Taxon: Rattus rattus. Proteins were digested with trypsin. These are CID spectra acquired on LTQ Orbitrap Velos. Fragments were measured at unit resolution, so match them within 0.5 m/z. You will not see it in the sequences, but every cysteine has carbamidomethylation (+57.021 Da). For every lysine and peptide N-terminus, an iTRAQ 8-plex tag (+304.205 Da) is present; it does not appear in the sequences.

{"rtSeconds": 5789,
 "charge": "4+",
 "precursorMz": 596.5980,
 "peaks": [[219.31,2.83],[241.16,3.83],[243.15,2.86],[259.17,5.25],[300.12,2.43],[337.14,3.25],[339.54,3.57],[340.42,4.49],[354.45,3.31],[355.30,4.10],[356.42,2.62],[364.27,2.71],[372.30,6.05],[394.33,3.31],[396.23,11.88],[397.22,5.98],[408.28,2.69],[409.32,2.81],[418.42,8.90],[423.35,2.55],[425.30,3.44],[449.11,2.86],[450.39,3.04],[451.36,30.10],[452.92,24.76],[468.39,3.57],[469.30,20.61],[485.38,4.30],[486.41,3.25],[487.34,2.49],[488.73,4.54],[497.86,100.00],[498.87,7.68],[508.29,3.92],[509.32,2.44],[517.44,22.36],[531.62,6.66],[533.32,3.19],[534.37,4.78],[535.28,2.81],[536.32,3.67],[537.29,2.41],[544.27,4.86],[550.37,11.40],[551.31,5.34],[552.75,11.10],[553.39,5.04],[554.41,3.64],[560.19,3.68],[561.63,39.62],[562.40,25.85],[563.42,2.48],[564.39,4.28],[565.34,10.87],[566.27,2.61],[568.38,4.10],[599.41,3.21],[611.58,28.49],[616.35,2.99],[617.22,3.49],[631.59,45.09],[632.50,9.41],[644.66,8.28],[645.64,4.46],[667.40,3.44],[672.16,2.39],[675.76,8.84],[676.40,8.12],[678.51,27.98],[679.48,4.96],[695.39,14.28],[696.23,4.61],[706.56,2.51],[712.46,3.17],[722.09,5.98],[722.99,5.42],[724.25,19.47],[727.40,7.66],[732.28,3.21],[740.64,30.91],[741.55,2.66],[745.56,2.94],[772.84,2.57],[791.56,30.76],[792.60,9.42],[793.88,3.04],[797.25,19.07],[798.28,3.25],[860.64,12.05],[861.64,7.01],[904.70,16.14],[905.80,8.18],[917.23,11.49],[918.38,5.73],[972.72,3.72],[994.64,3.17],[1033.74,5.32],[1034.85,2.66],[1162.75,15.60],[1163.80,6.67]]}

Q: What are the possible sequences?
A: IFILLEEVQGPLEM[Oxidation]K [confident]

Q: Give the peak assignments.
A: 418.42 b1; 451.36 y1; 452.92 b5^2; 469.30 y5^2; 497.86 y6^2; 517.44 b6^2; 561.63 y7^2; 565.34 b2; 566.27 b2 13C; 611.58 y8^2; 631.59 b8^2; 675.76 y9^2; 678.51 b3; 679.48 b3 13C; 695.39 b9^2; 724.25 b10^2; 727.40 y3; 740.64 y10^2; 791.56 b4; 792.60 b4 13C; 797.25 y11^2; 904.70 b5; 905.80 b5 13C; 994.64 y6; 1033.74 b6; 1034.85 b6 13C; 1162.75 b7; 1163.80 b7 13C

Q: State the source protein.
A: Integrator complex subunit 6 like (Ints6l, M0RC48, Rattus norvegicus), residues 836 to 850.

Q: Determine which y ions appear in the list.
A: y1, y3, y5, y6, y7, y8, y9, y10 and y11.